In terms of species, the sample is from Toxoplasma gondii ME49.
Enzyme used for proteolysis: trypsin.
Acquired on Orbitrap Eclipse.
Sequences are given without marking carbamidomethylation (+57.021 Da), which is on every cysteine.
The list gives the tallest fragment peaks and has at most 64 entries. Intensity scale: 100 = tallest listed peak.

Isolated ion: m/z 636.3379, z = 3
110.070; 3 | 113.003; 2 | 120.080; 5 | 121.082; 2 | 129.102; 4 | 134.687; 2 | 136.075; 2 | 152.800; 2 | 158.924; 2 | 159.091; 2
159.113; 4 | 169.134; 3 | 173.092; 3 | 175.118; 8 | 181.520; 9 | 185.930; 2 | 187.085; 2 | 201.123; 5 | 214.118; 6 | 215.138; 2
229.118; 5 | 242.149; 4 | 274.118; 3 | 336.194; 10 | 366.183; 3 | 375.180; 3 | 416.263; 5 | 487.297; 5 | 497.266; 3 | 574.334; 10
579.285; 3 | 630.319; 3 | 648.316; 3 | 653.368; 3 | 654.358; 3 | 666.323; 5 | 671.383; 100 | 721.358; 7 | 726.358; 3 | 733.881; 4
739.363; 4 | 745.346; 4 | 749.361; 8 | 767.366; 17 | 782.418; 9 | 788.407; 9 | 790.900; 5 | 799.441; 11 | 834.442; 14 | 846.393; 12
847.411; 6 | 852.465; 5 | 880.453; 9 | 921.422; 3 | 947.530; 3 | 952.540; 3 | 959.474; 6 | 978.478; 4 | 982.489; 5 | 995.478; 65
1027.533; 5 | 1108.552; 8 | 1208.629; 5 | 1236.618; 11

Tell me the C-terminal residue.
It is arginine (R).

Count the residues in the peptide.
It has 18 residues.

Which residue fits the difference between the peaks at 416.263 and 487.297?
The residue matching the gap of 71.034 is alanine (A), residue mass 71.037.

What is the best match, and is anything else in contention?
RTFSSSTLDLQPSAGLAR, 0.99

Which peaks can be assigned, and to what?
120.08: Imm-F
175.12: y_1
201.12: int. LD-28
215.14: int. TL
229.12: int. LD
242.15: int. LQ
336.19: y_7^2
375.18: b_7-18^2
416.26: y_4
487.30: y_5
574.33: y_6
579.29: b_5
648.32: b_6-18
653.37: y_7-18
654.36: y_7-17
666.32: b_6
671.38: y_7
749.36: b_7-18
767.37: b_7
782.42: y_8-17
799.44: y_8
880.45: b_8
995.48: b_9
1108.55: b_10
1208.63: a_11
1236.62: b_11

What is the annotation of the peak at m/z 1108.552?
Ion b_10 is the peak at m/z 1108.552: the first 10 residues (RTFSSSTLDL), charge 1+.

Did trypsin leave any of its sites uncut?
1 left uncut: after R1.

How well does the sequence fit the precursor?
The theoretical value, m/z 636.3376, yields a relative error of +0.5 ppm.

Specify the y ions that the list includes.
y1, y4, y5, y6, y7 and y8.